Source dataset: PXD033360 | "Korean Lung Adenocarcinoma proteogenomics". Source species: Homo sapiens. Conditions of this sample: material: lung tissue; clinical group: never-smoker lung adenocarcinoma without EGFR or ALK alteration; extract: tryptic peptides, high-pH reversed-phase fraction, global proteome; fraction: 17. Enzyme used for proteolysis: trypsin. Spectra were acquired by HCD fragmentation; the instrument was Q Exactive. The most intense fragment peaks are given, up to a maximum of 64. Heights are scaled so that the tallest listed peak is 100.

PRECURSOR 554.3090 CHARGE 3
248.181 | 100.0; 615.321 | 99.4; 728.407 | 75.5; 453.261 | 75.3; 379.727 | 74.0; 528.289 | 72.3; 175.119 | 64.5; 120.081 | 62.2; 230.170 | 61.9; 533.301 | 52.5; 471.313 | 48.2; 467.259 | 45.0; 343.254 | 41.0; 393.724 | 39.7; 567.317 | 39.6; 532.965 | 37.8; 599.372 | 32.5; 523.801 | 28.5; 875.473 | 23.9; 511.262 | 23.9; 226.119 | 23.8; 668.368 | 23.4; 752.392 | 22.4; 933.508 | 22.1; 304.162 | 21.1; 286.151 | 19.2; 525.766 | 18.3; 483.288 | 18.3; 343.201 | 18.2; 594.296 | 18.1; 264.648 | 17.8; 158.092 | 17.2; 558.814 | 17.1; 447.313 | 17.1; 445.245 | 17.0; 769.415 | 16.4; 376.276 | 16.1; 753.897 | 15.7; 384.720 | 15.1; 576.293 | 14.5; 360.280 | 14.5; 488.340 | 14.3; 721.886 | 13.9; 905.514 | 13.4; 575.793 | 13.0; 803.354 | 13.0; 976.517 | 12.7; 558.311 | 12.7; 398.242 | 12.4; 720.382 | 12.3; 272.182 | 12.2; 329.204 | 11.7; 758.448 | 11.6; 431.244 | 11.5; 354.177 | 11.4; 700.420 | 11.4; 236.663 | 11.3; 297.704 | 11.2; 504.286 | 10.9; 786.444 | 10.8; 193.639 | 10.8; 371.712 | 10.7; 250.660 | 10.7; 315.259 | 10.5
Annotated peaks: 175.119 (y_1 +R), 528.289 (y_4 +PQQ), 264.648 (y_4++), 615.321 (y_5 +S), 728.407 (y_6 +I), 875.473 (y_7 +F), 976.517 (y_8 +T), 193.639 (b_1++ +[TMT6plex]-R), 250.660 (b_2++ +N), 343.201 (b_4++ +AN), 786.444 (b_5 +T), 393.724 (b_5++), 933.508 (b_6 +F), 467.259 (b_6++), 523.801 (b_7++ +I), 567.317 (b_8++ +S), 158.092 (y_1-NH3), 286.151 (y_2-NH3), 511.262 (y_4-NH3), 483.288 (b_2-NH3), 668.368 (b_4-NH3), 769.415 (b_5-NH3), 384.720 (b_5-H2O++), 558.311 (b_8-H2O++), 758.448 (a_5), 905.514 (a_6), 226.119 (internal-PQ), 354.177 (internal-PQQ), 445.245 (internal-FISP), 120.081 (imm F), 230.170 (intact tag), 558.814 (b_8-H2O++ 13C)
ID: [TMT6plex]-RNANTFISPQQR
Match confidence: 99%
Modified residues: a TMT 6/10/11-plex tag on the N-terminus; Calculated mass: 1659.9008 Da; Precursor error: +2.6 ppm; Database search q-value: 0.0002; Taxon: Homo sapiens; Measured neutral mass: 1659.905 Da